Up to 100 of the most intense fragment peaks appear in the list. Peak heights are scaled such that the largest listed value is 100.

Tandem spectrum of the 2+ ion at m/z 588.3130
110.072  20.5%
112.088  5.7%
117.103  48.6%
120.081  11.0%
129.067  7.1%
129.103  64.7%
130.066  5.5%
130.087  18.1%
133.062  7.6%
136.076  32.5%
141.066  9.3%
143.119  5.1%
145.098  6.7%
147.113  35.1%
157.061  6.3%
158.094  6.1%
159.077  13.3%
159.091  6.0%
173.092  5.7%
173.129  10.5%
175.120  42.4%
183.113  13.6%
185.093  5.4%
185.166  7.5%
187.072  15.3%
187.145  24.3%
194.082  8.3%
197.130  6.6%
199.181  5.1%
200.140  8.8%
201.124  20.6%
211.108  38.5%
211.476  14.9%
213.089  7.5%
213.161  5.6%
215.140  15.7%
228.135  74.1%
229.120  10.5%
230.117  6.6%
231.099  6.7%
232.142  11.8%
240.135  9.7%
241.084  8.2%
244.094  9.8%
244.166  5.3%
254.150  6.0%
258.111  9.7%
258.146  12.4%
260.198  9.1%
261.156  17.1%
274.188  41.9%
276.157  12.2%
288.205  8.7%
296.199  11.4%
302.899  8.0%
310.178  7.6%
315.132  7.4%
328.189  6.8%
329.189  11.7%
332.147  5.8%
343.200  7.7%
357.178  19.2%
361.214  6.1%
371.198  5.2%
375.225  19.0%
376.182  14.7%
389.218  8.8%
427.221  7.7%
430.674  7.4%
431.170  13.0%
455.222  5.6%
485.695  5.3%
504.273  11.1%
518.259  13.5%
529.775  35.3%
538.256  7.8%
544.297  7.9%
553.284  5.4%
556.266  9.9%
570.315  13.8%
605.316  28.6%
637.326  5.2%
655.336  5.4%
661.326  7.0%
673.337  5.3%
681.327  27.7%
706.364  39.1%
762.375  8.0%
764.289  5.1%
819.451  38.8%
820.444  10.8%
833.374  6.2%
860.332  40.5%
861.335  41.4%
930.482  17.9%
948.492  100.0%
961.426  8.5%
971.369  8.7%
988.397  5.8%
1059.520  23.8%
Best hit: VQELTTEVEK
Reliability: 99%
Molecular formula: C50H86N12O20
Precursor error: +2.8 ppm
Bond coverage: 8 of 9
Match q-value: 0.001
Species: Homo sapiens
Observed mass: 1174.611 Da
Ions assigned:
129.10 y1-H2O
130.09 y1-NH3
147.11 y1
200.14 a2
211.11 b2-NH3
228.14 b2
258.15 y2-H2O
276.16 y2
332.15 internal TTE
357.18 b3
375.23 y3
504.27 y4
529.78 y9-H2O++
605.32 y5
655.34 b6-NH3
706.36 y6
819.45 y7
930.48 y8-H2O
948.49 y8
1059.52 y9-NH3

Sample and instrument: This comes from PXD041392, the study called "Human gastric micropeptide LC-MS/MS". The biological material was derived from Homo sapiens. Proteolytic enzyme: trypsin. Fragment spectra were generated by HCD and measured on Orbitrap Fusion Lumos.